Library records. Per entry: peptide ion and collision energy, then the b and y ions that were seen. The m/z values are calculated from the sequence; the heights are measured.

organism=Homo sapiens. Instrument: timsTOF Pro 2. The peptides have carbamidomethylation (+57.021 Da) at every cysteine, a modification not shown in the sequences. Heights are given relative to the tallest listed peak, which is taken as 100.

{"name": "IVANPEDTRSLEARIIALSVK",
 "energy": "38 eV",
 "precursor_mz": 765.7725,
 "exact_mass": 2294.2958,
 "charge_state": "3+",
 "peaks": {"284.197": [69, "b(3)"], "333.213": [64, "y(3)"], "398.240": [59, "b(4)"], "485.824": [72, "y(9)++"], "550.345": [66, "y(10)++"], "630.419": [16, "y(6)"], "739.362": [23, "b(7)"], "776.908": [96, "b(14)++"], "778.978": [100, "y(14)++"], "925.510": [74, "b(17)++"], "949.539": [69, "y(17)++"], "970.641": [12, "y(9)"], "1006.560": [96, "y(18)++"], "1025.568": [53, "b(19)++"], "1042.079": [64, "y(19)++"], "1075.102": [70, "b(20)++"], "1091.613": [54, "y(20)++"], "1099.683": [19, "y(10)"], "1325.670": [71, "b(12)"]}}

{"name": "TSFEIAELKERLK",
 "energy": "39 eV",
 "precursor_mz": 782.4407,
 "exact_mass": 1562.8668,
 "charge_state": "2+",
 "peaks": {"336.155": [52, "b(3)"], "416.298": [100, "y(3)"], "465.198": [33, "b(4)"], "545.341": [41, "y(4)"], "578.282": [35, "b(5)"], "673.436": [46, "y(5)"], "778.362": [9, "b(7)"], "915.562": [63, "y(7)"], "1099.683": [35, "y(9)"]}}

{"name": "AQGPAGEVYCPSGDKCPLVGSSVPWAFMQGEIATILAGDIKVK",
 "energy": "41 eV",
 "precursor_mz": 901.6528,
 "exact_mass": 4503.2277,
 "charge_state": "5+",
 "peaks": {"354.177": [41, "b(4)"], "374.276": [55, "y(3)"], "425.214": [50, "b(5)"], "529.334": [72, "y(10)++"], "611.278": [44, "b(7)"], "659.409": [60, "y(6)"], "710.347": [48, "b(8)"], "730.446": [50, "y(7)"], "778.456": [27, "y(15)++"], "839.353": [28, "b(16)++"], "843.530": [57, "y(8)"], "843.977": [47, "y(16)++"], "873.410": [48, "b(9)"], "917.511": [35, "y(17)++"], "944.422": [82, "b(18)++"], "953.029": [72, "y(18)++"], "993.956": [62, "b(19)++"], "1022.467": [100, "b(20)++"], "1033.441": [48, "b(10)"], "1046.069": [65, "y(19)++"], "1057.662": [22, "y(10)"], "1065.983": [39, "b(21)++"], "1094.595": [100, "y(20)++"], "1128.699": [45, "y(11)"], "1144.130": [79, "y(21)++"], "1241.783": [14, "y(12)"], "1259.672": [50, "y(24)++"], "1274.547": [28, "b(13)"]}}